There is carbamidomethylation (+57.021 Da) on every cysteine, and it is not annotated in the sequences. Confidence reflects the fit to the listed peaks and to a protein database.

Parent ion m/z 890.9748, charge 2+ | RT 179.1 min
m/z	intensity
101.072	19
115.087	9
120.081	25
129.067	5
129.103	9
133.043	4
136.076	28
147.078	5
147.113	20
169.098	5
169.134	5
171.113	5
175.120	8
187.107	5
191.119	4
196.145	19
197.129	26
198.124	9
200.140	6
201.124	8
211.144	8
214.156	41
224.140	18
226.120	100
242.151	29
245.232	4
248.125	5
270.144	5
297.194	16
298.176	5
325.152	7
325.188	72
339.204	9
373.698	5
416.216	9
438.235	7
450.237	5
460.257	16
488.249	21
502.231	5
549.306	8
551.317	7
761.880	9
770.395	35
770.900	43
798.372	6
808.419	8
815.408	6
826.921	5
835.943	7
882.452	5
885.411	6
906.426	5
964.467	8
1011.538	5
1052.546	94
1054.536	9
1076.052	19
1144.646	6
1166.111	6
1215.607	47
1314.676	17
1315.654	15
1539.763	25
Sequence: QLPQVYPFAADLYQK
Match confidence: 0.99
Modifications: none
Formula: C85H125N19O23
Calculated monoisotopic mass: 1779.9196 Da
Matched intensity: 71%
Organism: Homo sapiens
Measured neutral mass: 1779.935 Da
Fragment annotation: 101.072 -> a_1, 120.081 -> F immonium, 129.103 -> y_1-H2O, 136.076 -> Y immonium, 147.113 -> y_1, 198.124 -> PQ-CO internal, 211.144 -> LP internal, 214.156 -> a_2, 224.140 -> b_2-H2O, 226.120 -> PQ internal, 242.151 -> b_2, 325.188 -> PQV internal, 339.204 -> b_3, 438.235 -> y_3, 450.237 -> b_4-NH3, 488.249 -> PQVY internal, 502.231 -> PFAAD internal, 549.306 -> b_5-NH3, 551.317 -> y_4, 761.880 -> y_13-NH3²⁺, 770.395 -> y_13²⁺, 770.900 -> y_13²⁺ 13C, 808.419 -> y_7, 882.452 -> parent-NH3²⁺, 1052.546 -> y_9, 1215.607 -> y_10, 1314.676 -> y_11, 1539.763 -> y_13

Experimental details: Species sampled: Homo sapiens. Experimental condition: material: colorectal tissue, microdissected cells (FFPE); clinical group: adenoma. Method used for fragmentation: HCD.